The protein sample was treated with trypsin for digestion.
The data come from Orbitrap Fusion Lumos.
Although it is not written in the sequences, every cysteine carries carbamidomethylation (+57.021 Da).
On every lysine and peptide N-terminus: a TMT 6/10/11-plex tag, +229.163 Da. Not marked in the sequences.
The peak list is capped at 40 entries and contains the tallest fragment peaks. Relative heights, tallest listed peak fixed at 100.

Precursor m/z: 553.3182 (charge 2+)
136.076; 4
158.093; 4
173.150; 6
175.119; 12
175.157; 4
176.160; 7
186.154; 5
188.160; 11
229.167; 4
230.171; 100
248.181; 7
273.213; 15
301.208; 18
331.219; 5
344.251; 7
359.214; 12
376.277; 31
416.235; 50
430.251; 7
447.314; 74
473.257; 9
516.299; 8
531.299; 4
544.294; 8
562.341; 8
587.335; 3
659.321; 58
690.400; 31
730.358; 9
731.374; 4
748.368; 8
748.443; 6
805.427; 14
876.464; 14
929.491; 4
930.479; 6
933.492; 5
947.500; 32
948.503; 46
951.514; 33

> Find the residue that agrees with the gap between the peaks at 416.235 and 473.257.
Gap of 57.022 observed, consistent with residue mass 57.021 for glycine (G).

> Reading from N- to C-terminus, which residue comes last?
Lysine [K].

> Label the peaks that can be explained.
y1: 376.277
y2: 447.314
y3: 562.341
y5: 690.400
y6: 805.427
b1: 301.208
b2: 416.235
b3: 473.257
b4: 544.294
b5: 659.321
b6: 730.358
a1: 273.213
a4: 516.299
whole tag: 230.171

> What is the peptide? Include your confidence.
ADGADAK (very strong, 99%)

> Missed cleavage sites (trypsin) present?
No site was missed.

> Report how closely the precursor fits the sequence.
theoretical_mz=553.3163; error=+3.4 ppm.

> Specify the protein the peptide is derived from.
Myosin-9 (Myh9, Q8VDD5), residues 1951 to 1957.